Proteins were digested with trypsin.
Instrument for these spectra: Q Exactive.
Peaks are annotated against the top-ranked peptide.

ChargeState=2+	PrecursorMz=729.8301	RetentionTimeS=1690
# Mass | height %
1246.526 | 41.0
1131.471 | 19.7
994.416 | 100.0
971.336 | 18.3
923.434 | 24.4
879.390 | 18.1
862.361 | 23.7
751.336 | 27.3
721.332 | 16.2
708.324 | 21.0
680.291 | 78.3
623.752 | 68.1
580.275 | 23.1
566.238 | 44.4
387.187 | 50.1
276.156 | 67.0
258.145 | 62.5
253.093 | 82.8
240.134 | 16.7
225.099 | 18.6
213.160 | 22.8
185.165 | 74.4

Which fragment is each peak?
185.17 (a2), 213.16 (b2), 225.10 (internal DH-CO), 253.09 (internal DH), 258.15 (y2-H2O), 276.16 (y2), 387.19 (y3-H2O), 566.24 (y10++), 580.28 (b5), 623.75 (y11++), 680.29 (y6), 708.32 (b6), 751.34 (y7), 862.36 (y8-NH3), 879.39 (y8), 923.43 (b9), 994.42 (y9), 1131.47 (y10)

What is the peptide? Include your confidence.
1. VIDHDQAGSMEEK, confident

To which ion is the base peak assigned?
You are looking at y9 at m/z 994.416, which corresponds to the last 9 residues (DQAGSMEEK), charge 1+.

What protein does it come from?
Sulfate adenylyltransferase subunit 2 (cysD, O50273), residues 287 to 299.

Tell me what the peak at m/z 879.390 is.
The signal at m/z 879.390 corresponds to y8, namely the last 8 residues (QAGSMEEK), charge 1+.